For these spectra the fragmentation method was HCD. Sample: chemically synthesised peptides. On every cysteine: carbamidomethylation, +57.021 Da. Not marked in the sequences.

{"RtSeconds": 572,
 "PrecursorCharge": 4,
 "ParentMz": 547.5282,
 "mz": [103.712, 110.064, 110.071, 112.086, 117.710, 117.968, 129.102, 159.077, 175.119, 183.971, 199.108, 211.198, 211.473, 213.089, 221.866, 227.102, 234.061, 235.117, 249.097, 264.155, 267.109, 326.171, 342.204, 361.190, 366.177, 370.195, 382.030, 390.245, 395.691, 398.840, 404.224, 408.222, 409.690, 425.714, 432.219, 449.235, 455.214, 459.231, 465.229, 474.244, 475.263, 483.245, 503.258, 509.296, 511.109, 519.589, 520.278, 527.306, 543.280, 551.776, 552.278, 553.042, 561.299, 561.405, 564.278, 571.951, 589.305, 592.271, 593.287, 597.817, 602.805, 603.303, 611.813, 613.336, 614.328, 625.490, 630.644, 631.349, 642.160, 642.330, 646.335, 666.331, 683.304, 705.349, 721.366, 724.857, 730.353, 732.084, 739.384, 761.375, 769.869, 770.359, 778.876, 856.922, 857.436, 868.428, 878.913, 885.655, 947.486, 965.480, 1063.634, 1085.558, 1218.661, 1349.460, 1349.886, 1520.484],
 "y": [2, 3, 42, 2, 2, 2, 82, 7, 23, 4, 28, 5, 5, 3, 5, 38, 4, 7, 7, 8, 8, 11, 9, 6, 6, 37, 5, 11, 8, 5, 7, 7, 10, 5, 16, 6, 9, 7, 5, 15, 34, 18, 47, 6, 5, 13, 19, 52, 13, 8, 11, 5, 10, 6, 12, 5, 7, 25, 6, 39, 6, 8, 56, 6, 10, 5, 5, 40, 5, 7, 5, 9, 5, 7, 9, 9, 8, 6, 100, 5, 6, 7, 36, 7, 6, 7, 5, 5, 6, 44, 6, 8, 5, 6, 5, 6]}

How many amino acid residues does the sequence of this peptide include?
The peptide has 19 residues.

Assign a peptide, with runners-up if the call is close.
RSSTAKPEVEHPEPDHSKR [0.99]

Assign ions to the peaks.
H immonium	110.071
R-NH3 immonium	112.086
y1	175.119
int. PE-CO	199.108
int. PD	213.089
int. PE	227.102
int. HP	235.117
int. EH-H2O	249.097
y4^2	264.155
int. EH	267.109
int. PEV	326.171
y6-H2O^2	361.190
int. VEH	366.177
y6^2	370.195
y3	390.245
a4	404.224
y7-H2O^2	425.714
b4	432.219
int. PEVE	455.214
y8-H2O^2	474.244
a5	475.263
y8^2	483.245
b5	503.258
y4-H2O	509.296
y13^3	519.589
y4	527.306
b10^2	543.280
y9^2	551.776
y9^2+i	552.278
int. PEVEH	592.271
b11-H2O^2	602.805
b11-NH3^2	603.303
b11^2	611.813
b6-H2O	613.336
b6-NH3	614.328
b6	631.349
y5	642.330
y6-H2O	721.366
b13^2	724.857
y12^2	730.353
y6	739.384
y13-H2O^2	769.869
y13-NH3^2	770.359
y13^2	778.876
b8	857.436
y7	868.428
y8	965.480
b10	1085.558

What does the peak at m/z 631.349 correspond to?
m/z 631.349 is identified as b6, representing the first 6 residues (RSSTAK), charge 1+.